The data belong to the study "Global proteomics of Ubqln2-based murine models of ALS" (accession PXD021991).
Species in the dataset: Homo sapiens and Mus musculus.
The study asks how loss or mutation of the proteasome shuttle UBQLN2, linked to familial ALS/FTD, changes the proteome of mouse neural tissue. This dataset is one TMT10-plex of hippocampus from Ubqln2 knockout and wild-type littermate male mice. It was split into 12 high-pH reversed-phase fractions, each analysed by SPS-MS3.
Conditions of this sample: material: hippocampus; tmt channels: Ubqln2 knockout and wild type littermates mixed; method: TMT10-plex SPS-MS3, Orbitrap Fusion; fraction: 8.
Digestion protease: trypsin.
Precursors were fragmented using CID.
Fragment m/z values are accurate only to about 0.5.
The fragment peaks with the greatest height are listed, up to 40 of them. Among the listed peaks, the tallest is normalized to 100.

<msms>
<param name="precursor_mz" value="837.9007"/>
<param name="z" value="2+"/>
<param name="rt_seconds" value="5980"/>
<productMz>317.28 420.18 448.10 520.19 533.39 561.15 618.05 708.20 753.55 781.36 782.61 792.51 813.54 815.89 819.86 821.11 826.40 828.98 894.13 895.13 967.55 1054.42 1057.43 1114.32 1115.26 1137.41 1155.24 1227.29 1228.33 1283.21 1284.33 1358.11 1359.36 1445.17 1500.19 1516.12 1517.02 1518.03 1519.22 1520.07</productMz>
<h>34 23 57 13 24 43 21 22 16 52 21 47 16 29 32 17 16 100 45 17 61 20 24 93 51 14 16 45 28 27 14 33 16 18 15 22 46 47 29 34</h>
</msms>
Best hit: [TMT6plex]-SMLGYWSTQGC[Carbamidomethyl]R
ID confidence: 0.99
Error: +0.7 ppm | Intensity explained: 64% | Backbone bonds with an ion: 8 of 11 | Neutral mass: 1673.787 Da | Order not fixed by the main ion series: Q9-R12
Identified fragments:
mz,ion
520.19,y4
708.20,y6
894.13,y7
1057.43,y8
1114.32,y9
1227.29,y10
1358.11,y11
317.28,b1
448.10,b2
561.15,b3
618.05,b4
781.36,b5
967.55,b6
1054.42,b7
1155.24,b8
1137.41,b8-18
420.18,a2
533.39,a3
828.98,p-18^2
895.13,y7 13C
1115.26,y9 13C
1228.33,y10 13C